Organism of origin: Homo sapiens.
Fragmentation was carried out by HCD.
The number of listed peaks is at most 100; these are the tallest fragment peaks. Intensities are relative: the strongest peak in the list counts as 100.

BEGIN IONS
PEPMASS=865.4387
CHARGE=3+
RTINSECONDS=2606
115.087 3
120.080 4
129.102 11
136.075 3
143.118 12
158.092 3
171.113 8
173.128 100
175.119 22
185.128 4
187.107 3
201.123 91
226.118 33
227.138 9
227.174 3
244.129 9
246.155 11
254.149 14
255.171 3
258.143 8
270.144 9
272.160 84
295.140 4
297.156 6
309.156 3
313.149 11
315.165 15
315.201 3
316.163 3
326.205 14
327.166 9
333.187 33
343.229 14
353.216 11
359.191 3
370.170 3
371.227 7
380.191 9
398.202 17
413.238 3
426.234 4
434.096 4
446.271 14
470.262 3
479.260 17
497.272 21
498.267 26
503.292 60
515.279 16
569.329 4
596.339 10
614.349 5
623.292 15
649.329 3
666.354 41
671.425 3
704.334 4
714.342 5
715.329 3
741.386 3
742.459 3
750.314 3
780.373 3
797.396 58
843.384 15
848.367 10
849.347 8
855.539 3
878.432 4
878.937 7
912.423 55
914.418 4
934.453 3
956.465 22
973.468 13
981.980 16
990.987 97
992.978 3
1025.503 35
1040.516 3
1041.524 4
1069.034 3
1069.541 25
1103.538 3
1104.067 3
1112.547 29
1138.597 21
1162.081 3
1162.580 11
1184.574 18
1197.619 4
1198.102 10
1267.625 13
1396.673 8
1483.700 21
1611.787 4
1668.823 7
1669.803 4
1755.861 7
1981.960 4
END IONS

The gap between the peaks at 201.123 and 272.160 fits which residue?
A residue mass of 71.037, that of alanine (A), matches the observed gap of 71.037.

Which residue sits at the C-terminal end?
Arginine, written R.

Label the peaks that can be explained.
136.075 [Imm-Y], 143.118 [internal AV-CO], 158.092 [y1-NH3], 171.113 [internal AV], 173.128 [a2], 175.119 [y1], 185.128 [internal LA], 187.107 [internal VS], 201.123 [b2], 226.118 [internal PQ], 227.174 [internal LL], 244.129 [internal VSG], 246.155 [y2], 254.149 [b3-H2O], 258.143 [internal AVS], 272.160 [b3], 295.140 [internal PQS-H2O], 313.149 [internal PQS], 315.165 [internal AVSG], 316.163 [y3-NH3], 333.187 [y3], 353.216 [b4-H2O], 370.170 [internal PQSG], 371.227 [b4], 446.271 [y4], 497.272 [b6-H2O], 498.267 [internal PQSGK], 503.292 [y5], 515.279 [b6], 596.339 [b7-H2O], 614.349 [b7], 649.329 [y6-NH3], 666.354 [y6], 780.373 [y7-NH3], 797.396 [y7], 878.432 [y16^2+], 878.937 [y16^2+ iso1], 912.423 [y8], 956.465 [b19-NH3^2+], 981.980 [y18-H2O^2+], 990.987 [y18^2+], 1025.503 [y9], 1040.516 [y19^2+], 1069.034 [y20^2+], 1103.538 [y21-H2O^2+], 1112.547 [y21^2+], 1138.597 [y10], 1162.081 [y22^2+], 1267.625 [y11], 1396.673 [y12], 1483.700 [y13], 1611.787 [y14], 1668.823 [y15], 1755.861 [y16]

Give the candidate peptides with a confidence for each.
1. SLAVSGVPQSGKSEELLDMYGISAR [high, 99%]

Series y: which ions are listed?
y1, y2, y3, y4, y5, y6, y7, y8, y9, y10, y11, y12, y13, y14, y15, y16, y18, y19, y20, y21 and y22.